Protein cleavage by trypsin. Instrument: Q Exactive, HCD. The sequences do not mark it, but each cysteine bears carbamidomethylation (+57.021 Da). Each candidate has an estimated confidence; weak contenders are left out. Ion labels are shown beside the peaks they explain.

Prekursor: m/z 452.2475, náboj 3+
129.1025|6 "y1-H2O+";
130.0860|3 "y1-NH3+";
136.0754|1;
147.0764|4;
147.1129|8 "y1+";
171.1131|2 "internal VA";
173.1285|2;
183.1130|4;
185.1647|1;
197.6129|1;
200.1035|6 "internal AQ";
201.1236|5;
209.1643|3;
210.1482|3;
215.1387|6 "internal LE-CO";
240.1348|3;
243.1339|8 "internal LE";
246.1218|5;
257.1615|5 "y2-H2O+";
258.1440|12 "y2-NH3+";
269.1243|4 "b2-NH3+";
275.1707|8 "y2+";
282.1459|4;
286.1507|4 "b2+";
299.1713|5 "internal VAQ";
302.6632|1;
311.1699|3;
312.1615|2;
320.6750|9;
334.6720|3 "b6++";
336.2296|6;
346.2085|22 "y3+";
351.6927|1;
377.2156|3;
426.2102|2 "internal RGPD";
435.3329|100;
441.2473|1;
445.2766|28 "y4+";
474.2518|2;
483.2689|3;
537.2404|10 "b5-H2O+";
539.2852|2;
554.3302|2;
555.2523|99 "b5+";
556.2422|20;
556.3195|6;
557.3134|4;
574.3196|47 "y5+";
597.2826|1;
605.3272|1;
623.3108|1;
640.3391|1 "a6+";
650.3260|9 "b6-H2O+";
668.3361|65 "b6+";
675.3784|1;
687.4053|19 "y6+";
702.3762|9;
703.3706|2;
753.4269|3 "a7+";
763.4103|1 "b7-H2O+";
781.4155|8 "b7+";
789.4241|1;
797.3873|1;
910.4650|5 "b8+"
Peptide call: ERGPDILEVAQK
Assignment confidence: high, 99%
Modifications: none | Elemental formula: C58H99N17O20 | Monoisotopic mass: 1353.7252 Da | Error: -3.4 ppm | Explained intensity: 65% | Measured neutral mass: 1353.721 Da | Order taken from the database: E1-R2, G3-D5